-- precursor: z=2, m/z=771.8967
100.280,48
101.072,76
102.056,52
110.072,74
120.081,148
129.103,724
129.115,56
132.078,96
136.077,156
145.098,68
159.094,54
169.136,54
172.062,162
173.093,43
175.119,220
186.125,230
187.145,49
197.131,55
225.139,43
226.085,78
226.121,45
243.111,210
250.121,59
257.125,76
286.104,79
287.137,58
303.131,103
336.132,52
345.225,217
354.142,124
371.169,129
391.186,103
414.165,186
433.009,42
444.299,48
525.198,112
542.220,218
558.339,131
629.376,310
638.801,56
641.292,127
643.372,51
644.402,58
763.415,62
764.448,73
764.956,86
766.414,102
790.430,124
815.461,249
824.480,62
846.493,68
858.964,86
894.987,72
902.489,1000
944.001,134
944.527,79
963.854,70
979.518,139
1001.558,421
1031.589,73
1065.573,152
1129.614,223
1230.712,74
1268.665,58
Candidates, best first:
1. [Acetyl]-ENQQVSWANVGLR	90%
Mass error: +13.1 ppm
Cleavages seen: 11 of 12
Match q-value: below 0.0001
Protein: Recombinase (DEACI_1833, A0A8S0X4Y4)
Taxon: Acididesulfobacillus acetoxydans
Explained peaks: Q immonium 101.072, E immonium 102.056, R immonium 129.115, W immonium 159.094, b1 172.062, y1 175.119, NQ internal 243.111, QQ internal 257.125, b2 286.104, y3 345.225, NQQ internal 371.169, b3 414.165, y4 444.299, b4-17 525.198, b4 542.220, y5 558.339, y6 629.376, b5 641.292, y7 815.461, y8 902.489, y9 1001.558, y10 1129.614

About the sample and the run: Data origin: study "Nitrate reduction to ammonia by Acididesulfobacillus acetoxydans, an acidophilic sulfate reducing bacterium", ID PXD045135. Species sampled: Acididesulfobacillus acetoxydans. Sample details: strain: DSM 29876; material: cells; medium: anoxic basal medium with glycerol and yeast extract; time: mid-exponential phase; treatment: sulfate as electron acceptor (20 mM sulfate). Protease for the digest: trypsin. Instrument: Orbitrap Exploris 480; fragmentation: HCD.